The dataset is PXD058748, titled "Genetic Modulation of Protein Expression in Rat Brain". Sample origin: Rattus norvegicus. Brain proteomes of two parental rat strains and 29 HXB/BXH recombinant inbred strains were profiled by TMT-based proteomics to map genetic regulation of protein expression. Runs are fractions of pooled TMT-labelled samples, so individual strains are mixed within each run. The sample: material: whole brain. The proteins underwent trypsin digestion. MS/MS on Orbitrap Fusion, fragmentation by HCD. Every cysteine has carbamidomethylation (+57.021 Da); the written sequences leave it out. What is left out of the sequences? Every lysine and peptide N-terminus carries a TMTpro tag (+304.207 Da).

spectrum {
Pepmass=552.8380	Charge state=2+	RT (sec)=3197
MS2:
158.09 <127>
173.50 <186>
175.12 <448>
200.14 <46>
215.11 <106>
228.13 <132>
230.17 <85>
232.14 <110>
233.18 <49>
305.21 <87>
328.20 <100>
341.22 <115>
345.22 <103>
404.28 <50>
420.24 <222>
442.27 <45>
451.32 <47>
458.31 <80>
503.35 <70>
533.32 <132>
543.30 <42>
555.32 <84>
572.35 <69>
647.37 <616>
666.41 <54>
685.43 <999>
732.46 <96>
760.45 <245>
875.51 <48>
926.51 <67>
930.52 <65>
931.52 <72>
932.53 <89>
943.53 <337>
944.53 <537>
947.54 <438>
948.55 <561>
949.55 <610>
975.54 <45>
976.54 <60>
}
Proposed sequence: DLNILGR
Probability: 99%
Mods: only the fixed ones
Calculated mass: 1103.6623 Da
Matched intensity: 52%
Backbone bonds with an ion: 6 of 6
Protein match: CTD small phosphatase-like protein 2 (Ctdspl2, Q5XIK8)
Stretches of unproven order: none
Peak labels: 175.12 (y1); 232.14 (y2); 345.22 (y3); 458.31 (y4); 572.35 (y5); 685.43 (y6); 420.24 (b1); 533.32 (b2); 647.37 (b3); 760.45 (b4); 158.09 (y1-NH3); 215.11 (y2-NH3); 328.20 (y3-NH3); 555.32 (y5-NH3); 732.46 (a4); 200.14 (internal-LN-CO); 228.13 (internal-LN); 341.22 (internal-LNI); 305.21 (whole tag)